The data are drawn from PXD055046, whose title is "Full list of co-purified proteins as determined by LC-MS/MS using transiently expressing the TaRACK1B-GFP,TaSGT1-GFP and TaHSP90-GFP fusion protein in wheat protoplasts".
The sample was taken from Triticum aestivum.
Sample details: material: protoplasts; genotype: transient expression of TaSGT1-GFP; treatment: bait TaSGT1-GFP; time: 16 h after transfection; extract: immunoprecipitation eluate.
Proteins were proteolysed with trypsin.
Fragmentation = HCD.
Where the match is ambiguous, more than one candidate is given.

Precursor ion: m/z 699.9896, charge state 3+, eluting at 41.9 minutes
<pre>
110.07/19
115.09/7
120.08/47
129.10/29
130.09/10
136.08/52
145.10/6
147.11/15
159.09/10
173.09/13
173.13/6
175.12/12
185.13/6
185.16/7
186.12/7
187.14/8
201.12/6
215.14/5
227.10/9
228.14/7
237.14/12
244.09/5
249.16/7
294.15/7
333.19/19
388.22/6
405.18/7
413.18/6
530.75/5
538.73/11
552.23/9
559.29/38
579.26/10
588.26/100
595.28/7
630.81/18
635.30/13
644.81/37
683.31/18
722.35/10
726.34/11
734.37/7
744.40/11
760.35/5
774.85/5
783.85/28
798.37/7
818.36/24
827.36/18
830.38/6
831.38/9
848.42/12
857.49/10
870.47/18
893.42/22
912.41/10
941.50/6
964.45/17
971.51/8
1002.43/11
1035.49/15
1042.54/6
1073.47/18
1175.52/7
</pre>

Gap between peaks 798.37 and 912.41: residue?
The gap equals 114.04 and corresponds to asparagine (N), which has a residue mass of 114.04.

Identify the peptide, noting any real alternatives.
VHSTSGNFDGALNVFEEM[+15.9949]K 99%

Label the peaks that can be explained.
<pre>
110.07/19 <imm. H>
115.09/7 <none>
120.08/47 <imm. F>
129.10/29 <y1-H2O>
130.09/10 <y1-NH3>
136.08/52 <none>
145.10/6 <none>
147.11/15 <y1>
159.09/10 <none>
173.09/13 <none>
173.13/6 <none>
175.12/12 <none>
185.13/6 <none>
185.16/7 <none>
186.12/7 <none>
187.14/8 <none>
201.12/6 <none>
215.14/5 <none>
227.10/9 <none>
228.14/7 <none>
237.14/12 <b2>
244.09/5 <internal DGA>
249.16/7 <none>
294.15/7 <y2>
333.19/19 <none>
388.22/6 <none>
405.18/7 <y3-H2O>
413.18/6 <internal HSTS>
530.75/5 <none>
538.73/11 <none>
552.23/9 <y4>
559.29/38 <none>
579.26/10 <none>
588.26/100 <none>
595.28/7 <none>
630.81/18 <none>
635.30/13 <y5-CH4SO>
644.81/37 <none>
683.31/18 <b7>
722.35/10 <none>
726.34/11 <none>
734.37/7 <y6-CH4SO>
744.40/11 <none>
760.35/5 <none>
774.85/5 <none>
783.85/28 <none>
798.37/7 <y6>
818.36/24 <none>
827.36/18 <none>
830.38/6 <b8>
831.38/9 <none>
848.42/12 <y7-CH4SO>
857.49/10 <none>
870.47/18 <none>
893.42/22 <none>
912.41/10 <y7>
941.50/6 <none>
964.45/17 <none>
971.51/8 <none>
1002.43/11 <b10>
1035.49/15 <none>
1042.54/6 <none>
1073.47/18 <b11>
1175.52/7 <none>
</pre>

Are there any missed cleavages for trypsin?
None present.

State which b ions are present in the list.
b2, b7, b8, b10 and b11.

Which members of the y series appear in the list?
y1, y2, y4, y6 and y7.

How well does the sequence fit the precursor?
Calculated m/z: 699.9897; error: -0.2 ppm.